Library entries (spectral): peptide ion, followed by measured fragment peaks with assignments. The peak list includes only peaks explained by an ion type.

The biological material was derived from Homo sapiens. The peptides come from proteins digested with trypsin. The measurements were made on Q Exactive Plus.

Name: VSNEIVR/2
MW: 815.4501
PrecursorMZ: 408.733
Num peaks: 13
159.112 18 a2
175.119 29 y1
187.107 10 b2
202.082 10 internal SN
244.091 6 internal NE
257.160 4 y2-17
274.187 12 y2
331.123 6 internal SNE
387.271 19 y3
516.315 12 y4
613.328 6 y5-17
630.356 52 y5
717.386 100 y6
ID confidence: 99%